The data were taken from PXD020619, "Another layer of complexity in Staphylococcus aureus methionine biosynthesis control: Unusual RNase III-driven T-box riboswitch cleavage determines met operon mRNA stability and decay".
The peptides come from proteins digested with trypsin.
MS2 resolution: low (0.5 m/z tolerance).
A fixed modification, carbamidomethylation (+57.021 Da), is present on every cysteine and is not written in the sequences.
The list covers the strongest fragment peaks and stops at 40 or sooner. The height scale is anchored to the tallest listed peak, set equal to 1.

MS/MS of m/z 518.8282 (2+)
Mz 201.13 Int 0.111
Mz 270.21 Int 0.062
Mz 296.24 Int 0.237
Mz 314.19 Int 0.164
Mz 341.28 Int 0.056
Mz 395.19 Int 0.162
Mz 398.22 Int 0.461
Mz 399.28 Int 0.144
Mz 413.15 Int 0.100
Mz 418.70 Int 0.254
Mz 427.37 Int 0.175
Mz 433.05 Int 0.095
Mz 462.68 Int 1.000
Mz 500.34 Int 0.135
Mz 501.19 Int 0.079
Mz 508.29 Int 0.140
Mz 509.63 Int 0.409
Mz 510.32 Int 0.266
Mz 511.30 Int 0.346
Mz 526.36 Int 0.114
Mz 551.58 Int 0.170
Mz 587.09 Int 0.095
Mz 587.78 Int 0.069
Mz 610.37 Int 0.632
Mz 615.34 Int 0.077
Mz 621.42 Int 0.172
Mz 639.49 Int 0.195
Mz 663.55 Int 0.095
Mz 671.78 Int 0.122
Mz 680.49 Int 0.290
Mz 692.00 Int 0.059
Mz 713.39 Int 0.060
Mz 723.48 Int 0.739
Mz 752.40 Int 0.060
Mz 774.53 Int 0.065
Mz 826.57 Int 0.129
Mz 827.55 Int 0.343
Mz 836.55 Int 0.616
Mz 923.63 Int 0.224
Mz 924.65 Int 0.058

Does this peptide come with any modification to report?
Yes, it has a heavy SILAC label on K10.

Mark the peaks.
201.13 b2; 270.21 y2; 296.24 b3-H2O; 314.19 b3; 341.28 y3; 398.22 y4; 418.70 y8^2; 427.37 b4; 462.68 y9^2; 508.29 b5-H2O; 509.63 parent-H2O^2; 511.30 y5; 526.36 b5; 610.37 y6; 621.42 b6-H2O; 639.49 b6; 723.48 y7; 836.55 y8; 923.63 y9; 924.65 y9+i

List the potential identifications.
ISILVLGADK(+8.01)
Confidence: 99%

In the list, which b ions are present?
b2, b3, b4, b5 and b6.

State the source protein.
Regulatory protein MsrR (msrR, Q931S1), residues 83 to 92.